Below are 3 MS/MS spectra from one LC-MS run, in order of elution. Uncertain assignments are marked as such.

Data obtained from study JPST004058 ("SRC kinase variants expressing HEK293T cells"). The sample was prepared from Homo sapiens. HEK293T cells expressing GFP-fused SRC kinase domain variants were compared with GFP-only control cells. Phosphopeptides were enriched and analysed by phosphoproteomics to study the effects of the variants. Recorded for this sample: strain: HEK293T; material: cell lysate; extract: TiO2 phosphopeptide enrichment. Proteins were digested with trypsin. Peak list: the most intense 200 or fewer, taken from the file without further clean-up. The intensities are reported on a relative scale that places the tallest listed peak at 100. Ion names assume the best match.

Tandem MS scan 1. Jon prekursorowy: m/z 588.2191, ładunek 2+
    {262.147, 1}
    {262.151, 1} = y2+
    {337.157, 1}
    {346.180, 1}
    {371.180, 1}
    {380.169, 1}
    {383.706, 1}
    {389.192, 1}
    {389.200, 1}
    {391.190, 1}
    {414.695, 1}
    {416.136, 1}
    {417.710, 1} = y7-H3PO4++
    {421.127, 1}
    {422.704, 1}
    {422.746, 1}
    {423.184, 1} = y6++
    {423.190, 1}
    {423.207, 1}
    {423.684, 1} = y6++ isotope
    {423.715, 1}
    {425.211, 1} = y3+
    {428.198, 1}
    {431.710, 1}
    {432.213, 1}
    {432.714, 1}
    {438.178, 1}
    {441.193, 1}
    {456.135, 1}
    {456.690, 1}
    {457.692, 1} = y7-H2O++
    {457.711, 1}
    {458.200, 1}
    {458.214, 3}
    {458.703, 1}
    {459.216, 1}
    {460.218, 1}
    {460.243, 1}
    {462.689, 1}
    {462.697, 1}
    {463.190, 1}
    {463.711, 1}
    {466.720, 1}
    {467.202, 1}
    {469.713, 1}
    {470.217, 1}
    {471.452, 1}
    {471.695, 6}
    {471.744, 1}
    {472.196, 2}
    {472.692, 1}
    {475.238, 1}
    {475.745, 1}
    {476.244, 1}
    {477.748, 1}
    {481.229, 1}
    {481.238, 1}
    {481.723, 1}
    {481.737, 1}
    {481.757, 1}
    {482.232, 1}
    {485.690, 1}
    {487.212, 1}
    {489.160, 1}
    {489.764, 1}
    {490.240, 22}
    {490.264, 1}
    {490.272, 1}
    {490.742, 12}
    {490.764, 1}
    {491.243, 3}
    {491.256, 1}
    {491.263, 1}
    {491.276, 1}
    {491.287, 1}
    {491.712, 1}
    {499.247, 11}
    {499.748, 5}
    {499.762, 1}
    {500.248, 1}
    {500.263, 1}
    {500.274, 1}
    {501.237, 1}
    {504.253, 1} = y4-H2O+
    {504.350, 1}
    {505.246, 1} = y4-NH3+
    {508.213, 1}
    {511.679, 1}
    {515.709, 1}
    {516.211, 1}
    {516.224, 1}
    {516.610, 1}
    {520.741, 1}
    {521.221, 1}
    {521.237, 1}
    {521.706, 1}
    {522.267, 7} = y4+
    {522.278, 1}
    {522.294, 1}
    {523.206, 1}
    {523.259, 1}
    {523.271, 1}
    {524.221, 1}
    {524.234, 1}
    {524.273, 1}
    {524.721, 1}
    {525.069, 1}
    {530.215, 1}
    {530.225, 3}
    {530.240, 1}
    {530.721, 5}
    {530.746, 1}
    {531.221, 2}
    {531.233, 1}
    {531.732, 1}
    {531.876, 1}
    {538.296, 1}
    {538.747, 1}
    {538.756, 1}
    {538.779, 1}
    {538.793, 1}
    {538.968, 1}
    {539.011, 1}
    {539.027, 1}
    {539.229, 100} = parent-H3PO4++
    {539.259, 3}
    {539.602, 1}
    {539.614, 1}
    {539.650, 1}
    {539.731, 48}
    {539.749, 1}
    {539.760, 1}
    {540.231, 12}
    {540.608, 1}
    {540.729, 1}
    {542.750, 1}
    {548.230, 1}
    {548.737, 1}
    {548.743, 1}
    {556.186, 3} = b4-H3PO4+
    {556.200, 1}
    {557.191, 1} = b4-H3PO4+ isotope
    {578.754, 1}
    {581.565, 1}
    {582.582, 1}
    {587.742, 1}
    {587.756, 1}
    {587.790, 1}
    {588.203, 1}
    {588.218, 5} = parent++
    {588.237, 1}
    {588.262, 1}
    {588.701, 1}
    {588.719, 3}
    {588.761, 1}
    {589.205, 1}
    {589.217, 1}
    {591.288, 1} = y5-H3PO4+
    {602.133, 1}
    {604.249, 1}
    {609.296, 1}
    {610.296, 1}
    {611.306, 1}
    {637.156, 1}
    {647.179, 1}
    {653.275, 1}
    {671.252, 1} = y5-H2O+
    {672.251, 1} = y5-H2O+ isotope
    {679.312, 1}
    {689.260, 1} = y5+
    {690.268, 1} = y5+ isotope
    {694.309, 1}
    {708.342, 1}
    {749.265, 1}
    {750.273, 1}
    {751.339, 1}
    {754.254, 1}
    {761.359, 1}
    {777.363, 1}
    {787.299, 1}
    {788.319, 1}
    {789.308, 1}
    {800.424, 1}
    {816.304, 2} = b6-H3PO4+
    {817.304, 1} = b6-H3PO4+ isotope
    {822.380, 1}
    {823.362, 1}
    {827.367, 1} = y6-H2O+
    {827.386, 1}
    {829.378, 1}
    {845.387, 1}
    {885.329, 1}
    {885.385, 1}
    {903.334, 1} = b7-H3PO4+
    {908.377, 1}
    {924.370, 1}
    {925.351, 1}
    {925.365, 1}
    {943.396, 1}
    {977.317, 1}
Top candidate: Y(+79.97)SRS(+79.97)PYSR, probability 50%; or YS(+79.97)RS(+79.97)PYSR, probability 25%; or Y(+79.97)S(+79.97)RSPYSR, probability 10%
Protein: Serine/arginine-rich splicing factor 8 (SRSF8, Q9BRL6)
Protein's organism: Homo sapiens

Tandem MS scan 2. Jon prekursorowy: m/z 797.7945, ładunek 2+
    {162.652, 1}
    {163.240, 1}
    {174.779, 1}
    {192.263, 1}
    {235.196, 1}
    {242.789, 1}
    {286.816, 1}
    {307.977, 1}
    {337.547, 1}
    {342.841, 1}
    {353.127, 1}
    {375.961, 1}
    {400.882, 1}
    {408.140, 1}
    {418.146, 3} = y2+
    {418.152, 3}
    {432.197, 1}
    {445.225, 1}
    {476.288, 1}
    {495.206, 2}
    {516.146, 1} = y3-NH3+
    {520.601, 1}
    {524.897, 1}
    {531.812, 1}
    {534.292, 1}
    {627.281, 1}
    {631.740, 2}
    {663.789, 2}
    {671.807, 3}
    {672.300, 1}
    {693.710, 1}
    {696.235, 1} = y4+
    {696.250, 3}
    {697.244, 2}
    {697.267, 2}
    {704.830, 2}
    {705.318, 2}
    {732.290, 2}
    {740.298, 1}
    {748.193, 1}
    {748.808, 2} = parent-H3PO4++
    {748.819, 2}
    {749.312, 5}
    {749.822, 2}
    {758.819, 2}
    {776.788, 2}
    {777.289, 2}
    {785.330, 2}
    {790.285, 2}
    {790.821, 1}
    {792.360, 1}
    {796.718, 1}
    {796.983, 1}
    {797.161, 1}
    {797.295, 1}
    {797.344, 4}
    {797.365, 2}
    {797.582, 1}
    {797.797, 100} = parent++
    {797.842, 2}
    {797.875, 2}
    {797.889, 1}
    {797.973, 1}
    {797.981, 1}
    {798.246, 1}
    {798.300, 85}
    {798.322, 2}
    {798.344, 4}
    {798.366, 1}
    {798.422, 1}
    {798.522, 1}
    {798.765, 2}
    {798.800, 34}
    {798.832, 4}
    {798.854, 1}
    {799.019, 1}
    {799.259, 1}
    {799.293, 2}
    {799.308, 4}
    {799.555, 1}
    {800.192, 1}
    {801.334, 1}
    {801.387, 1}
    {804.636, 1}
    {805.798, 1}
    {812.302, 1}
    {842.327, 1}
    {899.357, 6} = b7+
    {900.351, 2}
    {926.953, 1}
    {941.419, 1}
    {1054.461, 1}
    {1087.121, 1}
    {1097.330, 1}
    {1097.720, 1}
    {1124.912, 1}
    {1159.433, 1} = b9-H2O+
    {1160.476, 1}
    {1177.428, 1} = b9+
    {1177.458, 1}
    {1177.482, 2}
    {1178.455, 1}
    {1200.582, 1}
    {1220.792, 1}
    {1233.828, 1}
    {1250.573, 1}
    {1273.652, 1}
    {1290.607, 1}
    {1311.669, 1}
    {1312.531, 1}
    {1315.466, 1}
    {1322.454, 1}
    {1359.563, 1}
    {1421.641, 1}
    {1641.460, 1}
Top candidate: GYDRYEDYDY(+79.97)R, probability 60%; or something unlisted, probability 40%

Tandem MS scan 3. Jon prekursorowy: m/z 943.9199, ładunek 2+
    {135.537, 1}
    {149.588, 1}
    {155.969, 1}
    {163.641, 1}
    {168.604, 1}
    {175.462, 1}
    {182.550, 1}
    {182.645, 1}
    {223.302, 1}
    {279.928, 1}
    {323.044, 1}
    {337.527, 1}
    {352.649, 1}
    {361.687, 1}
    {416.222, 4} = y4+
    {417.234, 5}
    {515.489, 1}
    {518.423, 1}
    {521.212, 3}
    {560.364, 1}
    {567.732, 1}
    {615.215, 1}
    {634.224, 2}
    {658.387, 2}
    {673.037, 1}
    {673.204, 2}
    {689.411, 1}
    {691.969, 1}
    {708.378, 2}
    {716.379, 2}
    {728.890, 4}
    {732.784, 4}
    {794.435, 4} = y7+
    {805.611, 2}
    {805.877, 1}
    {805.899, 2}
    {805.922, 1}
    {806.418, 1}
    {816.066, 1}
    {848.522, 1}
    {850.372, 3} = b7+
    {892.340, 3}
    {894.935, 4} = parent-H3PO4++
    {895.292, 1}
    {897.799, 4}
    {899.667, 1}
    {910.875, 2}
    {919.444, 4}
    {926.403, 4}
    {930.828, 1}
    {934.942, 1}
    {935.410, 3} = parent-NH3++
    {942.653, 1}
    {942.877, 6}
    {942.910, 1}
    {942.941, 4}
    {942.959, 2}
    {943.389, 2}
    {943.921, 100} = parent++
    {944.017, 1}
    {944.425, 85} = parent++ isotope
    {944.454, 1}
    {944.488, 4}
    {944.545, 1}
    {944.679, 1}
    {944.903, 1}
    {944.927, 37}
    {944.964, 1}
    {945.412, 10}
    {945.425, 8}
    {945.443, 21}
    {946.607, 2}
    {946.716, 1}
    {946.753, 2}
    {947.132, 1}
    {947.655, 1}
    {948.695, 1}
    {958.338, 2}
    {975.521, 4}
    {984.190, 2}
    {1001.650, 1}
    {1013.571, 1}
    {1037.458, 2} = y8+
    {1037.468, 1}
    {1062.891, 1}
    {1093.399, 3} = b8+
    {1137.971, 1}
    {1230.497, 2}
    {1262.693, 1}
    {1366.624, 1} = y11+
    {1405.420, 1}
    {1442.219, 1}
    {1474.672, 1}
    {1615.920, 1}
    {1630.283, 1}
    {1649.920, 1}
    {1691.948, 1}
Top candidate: YLDEDTIY(+79.97)HLQPSGR, probability 90%
Monoisotopic mass: 1885.8248 Da
Matched intensity: 51%
Protein: S-adenosylmethionine synthase isoform type-2 (MAT2A, P31153)
Residues: 235-249
Protein's organism: Homo sapiens
Residues the ladder does not order: Y1-E4, D5-I7, H9-Q11, P12-R15